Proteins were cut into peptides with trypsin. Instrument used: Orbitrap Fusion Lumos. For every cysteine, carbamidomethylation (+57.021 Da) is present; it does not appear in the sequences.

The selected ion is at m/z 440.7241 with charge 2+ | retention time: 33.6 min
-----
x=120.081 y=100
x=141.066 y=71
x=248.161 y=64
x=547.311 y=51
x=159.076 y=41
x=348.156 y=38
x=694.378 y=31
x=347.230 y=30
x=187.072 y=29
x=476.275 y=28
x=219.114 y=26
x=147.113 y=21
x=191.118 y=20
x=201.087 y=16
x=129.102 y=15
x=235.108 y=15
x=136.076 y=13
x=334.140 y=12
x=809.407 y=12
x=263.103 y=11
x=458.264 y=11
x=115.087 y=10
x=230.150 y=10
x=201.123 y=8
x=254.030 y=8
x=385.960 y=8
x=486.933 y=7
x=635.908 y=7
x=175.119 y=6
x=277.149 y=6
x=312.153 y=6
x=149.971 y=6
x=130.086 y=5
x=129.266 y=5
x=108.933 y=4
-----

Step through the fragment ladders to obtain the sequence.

For the precursor at m/z 440.7241 in charge state 2+, the neutral mass is 879.434 Da.

Here is the y series, read from the C-terminus and starting from water plus a proton (19.018):
y1 147.113: +128.095 = K
y2 248.161: +101.048 = T
y3 347.230: +99.069 = V
y4 476.275: +129.045 = E
y5 547.311: +71.036 = A
y6 694.378: +147.067 = F
y7 809.407: +115.029 = D
Step from the last y ion to MH+: 71.03 = A

The b ladder begins at 1.007 (a proton) and is read from the N-terminus:
b? 187.072: +186.065 = perhaps W, or A + D, or E + G (order unknown)
b? 334.140: +147.068 = F

Result: ADFAEVTK, 879.434 Da (calculated).

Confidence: almost certain, 99%
Fragment matches: y1 (147.113), y2 (248.161), y3 (347.230), y4 (476.275), y5 (547.311), y6 (694.378), y7 (809.407), b2 (187.072), b3 (334.140), y1-H2O (129.102), y1-NH3 (130.086), y2-H2O (230.150), y4-H2O (458.264), a2 (159.076), int. FA-CO (191.118), int. AE (201.087), int. VT (201.123), int. FA (219.114), int. DF-CO (235.108), int. DF (263.103), int. FAE (348.156), imm(F) (120.081)